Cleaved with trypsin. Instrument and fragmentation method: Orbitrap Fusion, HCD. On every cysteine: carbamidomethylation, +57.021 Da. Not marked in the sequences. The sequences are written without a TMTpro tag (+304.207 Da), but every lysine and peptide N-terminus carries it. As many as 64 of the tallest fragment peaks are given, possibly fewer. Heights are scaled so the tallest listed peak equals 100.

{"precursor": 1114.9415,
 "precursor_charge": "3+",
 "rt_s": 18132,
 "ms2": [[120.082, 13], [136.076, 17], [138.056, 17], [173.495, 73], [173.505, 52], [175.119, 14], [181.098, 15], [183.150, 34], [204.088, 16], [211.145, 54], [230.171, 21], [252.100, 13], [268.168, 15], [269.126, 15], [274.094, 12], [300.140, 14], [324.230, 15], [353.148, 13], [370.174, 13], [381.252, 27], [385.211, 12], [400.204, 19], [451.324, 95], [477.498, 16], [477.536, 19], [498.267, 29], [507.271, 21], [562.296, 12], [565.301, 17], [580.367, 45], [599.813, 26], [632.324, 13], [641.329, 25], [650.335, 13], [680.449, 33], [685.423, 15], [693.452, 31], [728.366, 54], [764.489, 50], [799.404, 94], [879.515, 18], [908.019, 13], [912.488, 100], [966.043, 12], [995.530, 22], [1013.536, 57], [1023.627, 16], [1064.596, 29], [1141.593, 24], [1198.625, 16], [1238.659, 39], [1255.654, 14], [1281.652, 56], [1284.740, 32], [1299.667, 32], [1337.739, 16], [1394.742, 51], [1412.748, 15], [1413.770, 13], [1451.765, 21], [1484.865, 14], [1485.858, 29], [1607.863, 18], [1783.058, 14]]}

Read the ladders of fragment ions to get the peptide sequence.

The precursor is at m/z 1114.9415, its charge is 3+, and its neutral mass is 3341.803 Da.

y ions read from the C-terminal end; the starting point is water plus a proton (19.018):
y1 451.324: +432.306 = K(+304.21)
y2 580.367: +129.043 = E
y3 693.452: +113.085 = L/I
y4 764.489: +71.037 = A
y5 879.515: +115.026 = D
y7 1064.596: +185.081 = perhaps A + N, or G + Q (order unknown)
y9 1238.659: +174.063 = perhaps S + S
y10 1337.739: +99.080 = V
y11 1394.742: +57.003 = G
y12 1451.765: +57.023 = G
y 1607.863: +156.098 = perhaps R, or G + V (order unknown)
Spacing between the final y ion and MH+: 1734.95 = a gap, left open

b series, read from the N-terminus, beginning at a proton (1.007):
b2 565.301: +564.294 = perhaps E + M, after taking off the terminal +304.21 (order unknown)
b3 728.366: +163.065 = Y
b4 799.404: +71.038 = A
b5 912.488: +113.084 = L/I
b6 1013.536: +101.048 = T
b7 1141.593: +128.057 = Q
b8 1198.625: +57.032 = G
b9 1299.667: +101.042 = T
b10 1412.748: +113.081 = L/I

Joining the ladders at b 1412.748 and y 1607.863: 323.21 = a gap, left open

Together the steps give <gap 564.294>YALTQGTL<gap 323.21><gap 156.098>GGV<gap 174.063><gap 185.081>DALEK, with each open stretch written as its mass. Mass does not tell L from I, so L stands for either.

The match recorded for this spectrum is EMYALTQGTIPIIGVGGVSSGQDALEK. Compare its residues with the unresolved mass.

564.294 = (tmtpro)-EM (calculated 564.290)
323.21 = PII (calculated 323.221)
156.098 = GV (calculated 156.090)
174.063 = SS (calculated 174.064)
185.081 = GQ (calculated 185.080)
Peptide mass: 3341.804 Da (calculated).

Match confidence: very high, 99%
Peak identities: 136.076: immonium Y | 183.150: int(IP-CO) | 211.145: int(IP) | 324.230: int(IPI) | 381.252: int(PIIG) | 451.324: y1+ | 565.301: b2+ | 580.367: y2+ | 693.452: y3+ | 728.366: b3+ | 764.489: y4+ | 799.404: b4+ | 879.515: y5+ | 912.488: b5+ | 966.043: y17++ | 995.530: b6-H2O+ | 1013.536: b6+ | 1064.596: y7+ | 1141.593: b7+ | 1198.625: b8+ | 1238.659: y9+ | 1281.652: b9-H2O+ | 1299.667: b9+ | 1337.739: y10+ | 1394.742: y11+ | 1412.748: b10+ | 1451.765: y12+ | 1607.863: y14+